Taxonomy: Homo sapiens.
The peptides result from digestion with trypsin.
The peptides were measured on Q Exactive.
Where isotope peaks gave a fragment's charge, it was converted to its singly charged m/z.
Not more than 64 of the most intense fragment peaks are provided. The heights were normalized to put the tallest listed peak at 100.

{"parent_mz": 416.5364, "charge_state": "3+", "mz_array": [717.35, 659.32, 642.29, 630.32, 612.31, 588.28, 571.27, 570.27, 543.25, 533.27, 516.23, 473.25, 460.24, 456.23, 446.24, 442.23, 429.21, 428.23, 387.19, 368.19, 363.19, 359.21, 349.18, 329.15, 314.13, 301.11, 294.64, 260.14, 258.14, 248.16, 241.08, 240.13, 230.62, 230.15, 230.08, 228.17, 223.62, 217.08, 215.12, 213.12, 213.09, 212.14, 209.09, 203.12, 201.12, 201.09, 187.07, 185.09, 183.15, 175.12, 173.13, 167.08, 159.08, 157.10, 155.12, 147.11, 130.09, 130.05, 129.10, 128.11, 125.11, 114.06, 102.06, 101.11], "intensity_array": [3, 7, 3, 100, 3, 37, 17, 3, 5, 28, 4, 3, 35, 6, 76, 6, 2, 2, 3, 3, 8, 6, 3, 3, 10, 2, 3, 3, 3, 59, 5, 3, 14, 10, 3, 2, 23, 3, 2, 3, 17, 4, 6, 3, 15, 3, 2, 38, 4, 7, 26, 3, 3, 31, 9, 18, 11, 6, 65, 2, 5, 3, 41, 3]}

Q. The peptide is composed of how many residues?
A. Peptide length = 11 residues.

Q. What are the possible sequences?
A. KMVNDAEPDTK (confidence 0.99)

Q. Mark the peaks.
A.
m/z 101.11: a1
m/z 102.06: E immonium
m/z 129.10: y1-H2O
m/z 130.09: y1-NH3
m/z 147.11: y1
m/z 230.15: y2-H2O
m/z 230.62: y4(2+)
m/z 248.16: y2
m/z 260.14: b2
m/z 294.64: b5(2+)
m/z 301.11: int(NDA)
m/z 314.13: int(PDT)
m/z 329.15: int(VND)
m/z 359.21: b3
m/z 363.19: y3
m/z 442.23: y4-H2O
m/z 456.23: b4-NH3
m/z 460.24: y4
m/z 473.25: b4
m/z 570.27: b5-H2O
m/z 571.27: y5-H2O
m/z 588.28: b5
m/z 642.29: b6-NH3
m/z 659.32: b6